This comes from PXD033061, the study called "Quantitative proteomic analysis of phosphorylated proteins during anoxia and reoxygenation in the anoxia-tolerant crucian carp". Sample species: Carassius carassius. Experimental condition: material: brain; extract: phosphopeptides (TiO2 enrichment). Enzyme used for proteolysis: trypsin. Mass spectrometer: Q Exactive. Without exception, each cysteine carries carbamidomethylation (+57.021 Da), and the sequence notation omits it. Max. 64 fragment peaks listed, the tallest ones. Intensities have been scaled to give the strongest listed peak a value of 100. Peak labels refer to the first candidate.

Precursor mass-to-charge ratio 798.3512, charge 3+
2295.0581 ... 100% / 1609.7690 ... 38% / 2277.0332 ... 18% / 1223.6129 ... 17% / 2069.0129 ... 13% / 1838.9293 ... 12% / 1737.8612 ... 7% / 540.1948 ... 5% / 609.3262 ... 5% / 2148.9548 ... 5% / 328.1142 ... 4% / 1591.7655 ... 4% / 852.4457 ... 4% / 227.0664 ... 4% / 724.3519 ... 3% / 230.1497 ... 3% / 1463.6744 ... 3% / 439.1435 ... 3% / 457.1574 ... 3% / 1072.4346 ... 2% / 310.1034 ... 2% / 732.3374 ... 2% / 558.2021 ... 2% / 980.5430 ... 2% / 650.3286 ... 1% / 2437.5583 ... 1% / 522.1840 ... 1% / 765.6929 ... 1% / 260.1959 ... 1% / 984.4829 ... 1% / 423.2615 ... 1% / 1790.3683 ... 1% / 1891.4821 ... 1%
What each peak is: 260.1959 [y2], 423.2615 [y3], 609.3262 [y5], 724.3519 [y6], 852.4457 [y7], 980.5430 [y8], 1223.6129 [y11], 1609.7690 [y15], 1737.8612 [y16], 1838.9293 [y17], 984.4829 [y18^2+], 2069.0129 [y19], 1591.7655 [y15-18], 227.0664 [b2-98], 328.1142 [b3-98], 457.1574 [b4-98], 558.2021 [b5-98], 1072.4346 [b10-98], 2148.9548 [b20-98], 765.6929 [parent-98^3+], 230.1497 [int TK]
Sequence: (+42.01)-S(+79.97)DTETKPSSDGGEKKDGEYIK
Certainty: 70%
Close rivals: (+42.01)-SDT(+79.97)ETKPSSDGGEKKDGEYIK (prob. 25%)
Too few site-determining ions to place the modification firmly.